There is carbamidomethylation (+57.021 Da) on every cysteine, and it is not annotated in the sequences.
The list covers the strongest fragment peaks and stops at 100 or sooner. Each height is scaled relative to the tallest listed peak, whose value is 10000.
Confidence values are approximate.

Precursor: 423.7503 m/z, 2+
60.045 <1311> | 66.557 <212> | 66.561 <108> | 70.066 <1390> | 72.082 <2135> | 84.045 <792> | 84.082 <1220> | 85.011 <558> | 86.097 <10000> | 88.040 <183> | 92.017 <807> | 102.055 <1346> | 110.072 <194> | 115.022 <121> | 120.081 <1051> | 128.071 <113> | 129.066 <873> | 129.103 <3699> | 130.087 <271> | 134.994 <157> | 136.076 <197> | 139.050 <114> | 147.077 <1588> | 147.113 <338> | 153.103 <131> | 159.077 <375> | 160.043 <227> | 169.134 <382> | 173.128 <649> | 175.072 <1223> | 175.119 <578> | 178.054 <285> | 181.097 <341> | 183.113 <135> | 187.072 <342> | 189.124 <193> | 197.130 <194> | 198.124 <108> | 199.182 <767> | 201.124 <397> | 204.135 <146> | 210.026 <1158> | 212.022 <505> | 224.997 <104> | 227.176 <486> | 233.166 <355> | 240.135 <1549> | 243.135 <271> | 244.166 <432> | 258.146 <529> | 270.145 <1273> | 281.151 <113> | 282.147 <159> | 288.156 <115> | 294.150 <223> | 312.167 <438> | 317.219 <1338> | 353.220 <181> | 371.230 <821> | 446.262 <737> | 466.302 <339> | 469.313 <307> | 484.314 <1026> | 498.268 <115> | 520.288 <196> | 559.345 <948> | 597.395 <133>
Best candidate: SSLLEKGL, 85%; SSLLGLEK, 10%
More than one peptide fits the precursor and some of the fragments.
Modified residues: none
Elemental formula: C37H67N9O13
Monoisotopic mass: 845.4858 Da
Share of listed intensity explained: 49%
Backbone bonds with an ion: 5 of 7
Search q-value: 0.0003
Protein: Dermcidin (DCD, P81605)
Position in protein: 63-70
Termini: one end was not made by the enzyme
Assigned peaks under the best match:
189.124 → y2
317.219 → y3
446.262 → y4
559.345 → y5
175.072 → b2
288.156 → b3
371.230 → y7-H2O 2+
270.145 → b3-H2O
60.045 → a1
147.077 → a2
484.314 → int(LLEK)
84.045 → imm. E-H2O
84.082 → imm. K-NH3
86.097 → imm. L/I
102.055 → imm. E

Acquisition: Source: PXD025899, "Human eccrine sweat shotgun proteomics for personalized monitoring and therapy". This sample is of Homo sapiens origin. Sample details: material: eccrine sweat; clinical group: healthy. Digestion of the proteins employed trypsin. Instrument used: Q Exactive Plus. Processing: isotope clusters collapsed and converted to charge 1; other peaks left as measured.